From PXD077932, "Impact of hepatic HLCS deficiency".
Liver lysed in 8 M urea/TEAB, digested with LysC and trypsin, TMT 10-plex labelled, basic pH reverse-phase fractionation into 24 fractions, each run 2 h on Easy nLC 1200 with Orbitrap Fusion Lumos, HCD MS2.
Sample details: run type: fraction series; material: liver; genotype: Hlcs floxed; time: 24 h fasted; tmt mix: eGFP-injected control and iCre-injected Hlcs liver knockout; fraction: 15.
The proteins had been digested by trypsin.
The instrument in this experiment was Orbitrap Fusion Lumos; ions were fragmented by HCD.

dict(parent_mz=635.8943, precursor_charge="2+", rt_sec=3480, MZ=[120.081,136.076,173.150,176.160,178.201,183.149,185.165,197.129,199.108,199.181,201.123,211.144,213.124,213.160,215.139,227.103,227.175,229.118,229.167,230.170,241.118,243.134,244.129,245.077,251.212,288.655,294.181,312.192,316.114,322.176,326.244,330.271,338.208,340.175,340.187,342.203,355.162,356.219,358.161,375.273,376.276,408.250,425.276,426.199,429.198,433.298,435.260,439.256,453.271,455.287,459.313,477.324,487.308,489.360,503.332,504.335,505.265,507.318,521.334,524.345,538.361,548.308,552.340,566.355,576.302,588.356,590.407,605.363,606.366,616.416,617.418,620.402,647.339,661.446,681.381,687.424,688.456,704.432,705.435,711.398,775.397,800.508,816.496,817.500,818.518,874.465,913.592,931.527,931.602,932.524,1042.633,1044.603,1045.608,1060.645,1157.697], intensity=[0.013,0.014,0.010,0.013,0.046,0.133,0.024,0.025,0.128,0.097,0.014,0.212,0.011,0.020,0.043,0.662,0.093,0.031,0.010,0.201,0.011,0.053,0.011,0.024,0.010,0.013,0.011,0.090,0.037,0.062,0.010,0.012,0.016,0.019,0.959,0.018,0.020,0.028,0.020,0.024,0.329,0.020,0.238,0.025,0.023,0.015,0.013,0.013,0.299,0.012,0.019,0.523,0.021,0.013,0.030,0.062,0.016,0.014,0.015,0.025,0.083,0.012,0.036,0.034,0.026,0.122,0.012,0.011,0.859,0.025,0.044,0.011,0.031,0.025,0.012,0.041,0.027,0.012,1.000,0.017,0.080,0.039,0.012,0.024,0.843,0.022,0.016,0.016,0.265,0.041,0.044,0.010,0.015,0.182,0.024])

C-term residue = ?
K, that is, lysine.

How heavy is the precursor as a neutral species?
Take the m/z, subtract 1.00728, multiply what remains by 2, and you get 1269.774 Da.

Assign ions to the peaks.
- a2, 183.15
- int(LV-28), 185.17
- int(PE-28), 199.11
- int(IL-28), 199.18
- int(VE-28), 201.12
- b2, 211.14
- int(LV), 213.16
- int(EI-28), 215.14
- int(PE), 227.10
- int(IL), 227.18
- int(VE), 229.12
- tag ion, 230.17
- int(EI), 243.13
- a3, 312.19
- b3-18, 322.18
- int(ILV), 326.24
- int(EIL-18), 338.21
- b3, 340.19
- int(LVE), 342.20
- int(EIL), 356.22
- y1, 376.28
- a4, 425.28
- b4-18, 435.26
- b4, 453.27
- int(EILV), 455.29
- y2-18, 459.31
- y2, 477.32
- a5, 538.36
- int(PEILV), 552.34
- b5, 566.36
- y3-18, 588.36
- y3, 606.37
- int(PEILVE), 681.38
- y4-18, 687.42
- y4, 705.44
- y5-18, 800.51
- y5, 818.52
- y6-18, 913.59
- y6, 931.60
- y7-18, 1042.63
- y7, 1060.65
- y8, 1157.70

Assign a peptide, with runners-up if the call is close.
LPEILVETK[TMT6plex]
Reliability: 99%

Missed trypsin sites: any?
None were missed.

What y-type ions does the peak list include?
y1, y2, y3, y4, y5, y6, y7 and y8.

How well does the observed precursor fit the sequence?
Referenced to the computed m/z of 635.8946, the error is -0.5 ppm.

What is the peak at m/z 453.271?
m/z 453.271 = b4; the first 4 residues (LPEI), charge 1+.